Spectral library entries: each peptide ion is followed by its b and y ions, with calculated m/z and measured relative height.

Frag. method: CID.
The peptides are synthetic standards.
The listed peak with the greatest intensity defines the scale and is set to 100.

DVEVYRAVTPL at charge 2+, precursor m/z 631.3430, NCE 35
215.103 / 2% (b2)
229.155 / 43% (y2)
330.202 / 54% (y3)
344.145 / 4% (b3)
417.211 / 2% (b7^2+)
429.271 / 2% (y4)
443.214 / 5% (b4)
459.774 / 1% (y8^2+)
466.745 / 4% (b8^2+)
500.308 / 8% (y5)
517.269 / 6% (b9^2+)
524.295 / 7% (y9^2+)
565.796 / 8% (b10^2+)
573.830 / 8% (y10^2+)
606.277 / 9% (b5)
656.409 / 4% (y6)
762.378 / 6% (b6)
819.472 / 11% (y7)
833.415 / 3% (b7)
918.541 / 5% (y8)
932.484 / 93% (b8)
1033.531 / 100% (b9)
1047.583 / 2% (y9)

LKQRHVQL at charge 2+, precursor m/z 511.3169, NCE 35
242.186 / 24% (b2)
260.160 / 7% (y2)
359.229 / 5% (y3)
370.245 / 2% (b3)
381.740 / 9% (b6^2+)
390.727 / 7% (y6^2+)
445.770 / 100% (b7^2+)
454.775 / 51% (y7^2+)
496.288 / 8% (y4)
526.346 / 4% (b4)
652.389 / 6% (y5)
663.405 / 15% (b5)
762.473 / 41% (b6)
780.448 / 26% (y6)

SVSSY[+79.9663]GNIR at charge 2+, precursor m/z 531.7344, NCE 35
175.119 / 3% (y1)
187.108 / 10% (b2)
274.140 / 4% (b3)
288.203 / 2% (y2)
395.168 / 1% (y6^2+)
438.684 / 100% (y7^2+)
459.267 / 8% (y4)
488.218 / 2% (y8^2+)
604.201 / 3% (b5)
702.297 / 8% (y5)
789.329 / 11% (y6)
876.361 / 61% (y7)
888.350 / 2% (b8)

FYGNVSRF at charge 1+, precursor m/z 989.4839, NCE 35
311.139 / 2% (b2)
409.219 / 1% (y3)
482.203 / 3% (b4)
508.288 / 5% (y4)
581.272 / 5% (b5)
622.331 / 2% (y5)
668.304 / 2% (b6)
679.352 / 2% (y6)
824.405 / 24% (b7)
842.416 / 100% (y7)

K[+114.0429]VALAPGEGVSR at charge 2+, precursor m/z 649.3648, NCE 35
262.151 / 3% (y2)
342.214 / 21% (b2)
361.219 / 1% (y3)
376.227 / 3% (b7^2+)
386.701 / 1% (y8^2+)
413.251 / 25% (b3)
418.241 / 7% (y4)
440.748 / 1% (b8^2+)
443.243 / 1% (y9^2+)
469.259 / 3% (b9^2+)
478.762 / 1% (y10^2+)
518.793 / 1% (b10^2+)
526.335 / 39% (b4)
528.296 / 2% (y11^2+)
547.283 / 3% (y5)
562.309 / 4% (b11^2+)
597.372 / 76% (b5)
604.305 / 6% (y6)
694.425 / 4% (b6)
701.358 / 100% (y7)
751.446 / 2% (b7)
772.395 / 57% (y8)
880.489 / 5% (b8)
885.479 / 42% (y9)
956.516 / 79% (y10)
1036.579 / 3% (b10)
1055.584 / 3% (y11)
1123.611 / 1% (b11)

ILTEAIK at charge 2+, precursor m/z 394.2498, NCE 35
227.175 / 37% (b2)
260.197 / 2% (y2)
281.166 / 1% (y5^2+)
328.223 / 2% (b3)
460.277 / 2% (y4)
561.324 / 100% (y5)
641.387 / 2% (b6)
674.408 / 11% (y6)

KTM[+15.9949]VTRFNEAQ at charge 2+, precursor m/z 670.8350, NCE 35
218.114 / 5% (y2)
230.150 / 2% (b2)
347.156 / 2% (y3)
461.199 / 2% (y4)
476.254 / 3% (b4)
497.761 / 5% (b8^2+)
556.264 / 4% (y9^2+)
562.282 / 37% (b9^2+)
577.301 / 3% (b5)
597.800 / 100% (b10^2+)
606.788 / 18% (y10^2+)
608.267 / 8% (y5)
733.403 / 7% (b6)
764.369 / 8% (y6)
865.416 / 22% (y7)
880.471 / 7% (b7)
964.485 / 15% (y8)
994.514 / 6% (b8)
1111.520 / 18% (y9)
1123.556 / 7% (b9)
1194.594 / 25% (b10)
1212.568 / 34% (y10)